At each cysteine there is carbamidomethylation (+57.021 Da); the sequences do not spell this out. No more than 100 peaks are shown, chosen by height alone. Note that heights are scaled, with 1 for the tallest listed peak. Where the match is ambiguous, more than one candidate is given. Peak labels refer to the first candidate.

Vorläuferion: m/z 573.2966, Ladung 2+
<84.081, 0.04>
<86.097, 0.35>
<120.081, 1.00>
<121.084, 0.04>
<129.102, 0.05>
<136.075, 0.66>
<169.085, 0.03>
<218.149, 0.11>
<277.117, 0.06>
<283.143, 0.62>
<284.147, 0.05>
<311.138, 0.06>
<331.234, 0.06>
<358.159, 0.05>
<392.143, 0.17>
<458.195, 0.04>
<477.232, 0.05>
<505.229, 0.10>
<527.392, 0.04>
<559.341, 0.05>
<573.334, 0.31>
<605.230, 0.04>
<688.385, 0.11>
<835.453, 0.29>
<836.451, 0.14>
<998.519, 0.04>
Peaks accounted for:
* 218.149 = y(2) +AK
* 331.234 = y(3) +L
* 559.341 = y(5) +N(deam)L
* 688.385 = y(6) +E
* 835.453 = y(7) +F
* 998.519 = y(8) +Y
* 311.138 = b(2) +FY
* 129.102 = y(1)-H2O
* 283.143 = a(2)
* 277.117 = int. FE
* 358.159 = int. EN(deam)L
* 392.143 = int. FEN(deam)
* 505.229 = int. FEN(deam)L
* 84.081 = Imm-K-NH3
* 86.097 = Imm-L/I
* 120.081 = Imm-F
* 136.075 = Imm-Y
* 121.084 = Imm-F iso1
* 284.147 = a(2) iso1
* 836.451 = y(7) iso1
Best hit: FYFEN(deam)LLAK
Probability: 0.95
Lower-ranked matches: none in contention
Modified residues: deamidation on N5
Chemical formula: C57H80N10O15
Mass error: -1.6 ppm
Explained intensity: 89%
Bonds covered: 6 of 8
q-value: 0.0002

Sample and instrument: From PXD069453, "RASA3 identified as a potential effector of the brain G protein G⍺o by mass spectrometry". The biological source of the sample is Mus musculus. The sample: material: whole brain lysate immunoprecipitate; treatment: anti-Gαo IP, GDP; dose: 100 µM nucleotide; extract: gel plug in-gel tryptic digest. The digest was prepared with trypsin. Source instrument: Q Exactive Plus.